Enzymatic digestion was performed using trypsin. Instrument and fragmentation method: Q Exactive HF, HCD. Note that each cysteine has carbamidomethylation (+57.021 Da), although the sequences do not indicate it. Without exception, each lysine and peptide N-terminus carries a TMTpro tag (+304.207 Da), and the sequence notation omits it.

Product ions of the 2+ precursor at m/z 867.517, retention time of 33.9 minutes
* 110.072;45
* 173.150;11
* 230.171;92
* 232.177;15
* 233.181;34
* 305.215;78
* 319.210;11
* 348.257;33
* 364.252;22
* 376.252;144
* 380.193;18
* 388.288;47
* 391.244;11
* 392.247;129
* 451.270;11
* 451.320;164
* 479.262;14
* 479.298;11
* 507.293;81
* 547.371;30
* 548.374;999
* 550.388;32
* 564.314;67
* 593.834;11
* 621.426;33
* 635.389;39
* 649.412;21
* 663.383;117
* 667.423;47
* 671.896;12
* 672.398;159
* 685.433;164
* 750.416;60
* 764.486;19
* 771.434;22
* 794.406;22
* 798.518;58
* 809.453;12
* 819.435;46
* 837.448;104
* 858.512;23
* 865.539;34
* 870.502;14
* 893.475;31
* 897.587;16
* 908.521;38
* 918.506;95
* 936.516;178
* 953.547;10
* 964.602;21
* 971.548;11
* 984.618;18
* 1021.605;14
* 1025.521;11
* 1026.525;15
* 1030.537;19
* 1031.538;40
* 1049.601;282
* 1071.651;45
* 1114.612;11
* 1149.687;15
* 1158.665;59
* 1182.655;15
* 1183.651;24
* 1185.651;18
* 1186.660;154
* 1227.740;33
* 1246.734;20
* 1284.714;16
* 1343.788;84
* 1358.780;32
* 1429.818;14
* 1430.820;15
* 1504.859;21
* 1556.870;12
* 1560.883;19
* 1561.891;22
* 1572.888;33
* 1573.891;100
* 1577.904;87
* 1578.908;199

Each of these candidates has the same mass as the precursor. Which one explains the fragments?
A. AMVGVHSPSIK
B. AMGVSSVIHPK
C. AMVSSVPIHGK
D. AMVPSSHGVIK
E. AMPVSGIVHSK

Answer: B, AMGVSSVIHPK.

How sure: 0.99
Explained peaks:
451.32 y1
548.37 y2
685.43 y3
798.52 y4
897.59 y5
984.62 y6
1071.65 y7
1227.74 y9
1358.78 y10
376.25 b1
507.29 b2
564.31 b3
663.38 b4
750.42 b5
837.45 b6
936.52 b7
1049.60 b8
1186.66 b9
593.83 b9(2+)
667.42 y3-18
819.44 b6-18
918.51 b7-18
348.26 a1
479.30 a2
635.39 a4
809.45 a6
908.52 a7
1021.61 a8
1158.67 a9
858.51 parent-18(2+)
110.07 imm. H
305.22 tag ion